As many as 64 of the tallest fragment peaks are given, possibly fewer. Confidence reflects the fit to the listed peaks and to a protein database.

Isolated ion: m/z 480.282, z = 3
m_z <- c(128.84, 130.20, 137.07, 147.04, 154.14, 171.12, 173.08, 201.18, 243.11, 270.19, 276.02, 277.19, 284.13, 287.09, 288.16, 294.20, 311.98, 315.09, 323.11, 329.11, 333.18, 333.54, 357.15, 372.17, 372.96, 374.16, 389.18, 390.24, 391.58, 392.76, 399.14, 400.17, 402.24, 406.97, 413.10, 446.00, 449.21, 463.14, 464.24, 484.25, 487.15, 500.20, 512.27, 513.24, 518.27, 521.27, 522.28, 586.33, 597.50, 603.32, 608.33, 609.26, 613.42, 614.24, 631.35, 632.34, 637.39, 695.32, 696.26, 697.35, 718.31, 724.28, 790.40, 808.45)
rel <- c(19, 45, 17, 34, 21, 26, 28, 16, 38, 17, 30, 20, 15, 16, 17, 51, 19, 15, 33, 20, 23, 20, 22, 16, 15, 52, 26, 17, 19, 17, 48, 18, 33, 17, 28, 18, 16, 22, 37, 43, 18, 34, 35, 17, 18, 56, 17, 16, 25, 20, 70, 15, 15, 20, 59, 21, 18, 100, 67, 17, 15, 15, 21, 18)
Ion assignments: 147.04 = y1, 294.20 = y2, 372.17 = b3-NH3, 389.18 = b3, 464.24 = y4, 500.20 = b4-H2O, 518.27 = b4, 521.27 = y5, 522.28 = y5 iso1, 603.32 = a5, 608.33 = y6, 609.26 = y6 iso1, 631.35 = b5, 632.34 = b5 iso1, 695.32 = y7, 808.45 = y8
Top candidate: FKLEILSSGGIFK [0.99]
PTMs: none; Elemental formula: C69H111N15O18; Calculated mass: 1437.8232 Da; Precursor neutral mass: 1437.824 Da; Order taken from the database: F1-L3, G10-I11

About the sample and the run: This one is from Trichodesmium erythraeum IMS101. Recorded for this sample: strain: IMS101. Protease: trypsin. Analysis was carried out on Orbitrap Fusion. Fragment m/z values are accurate only to about 0.5.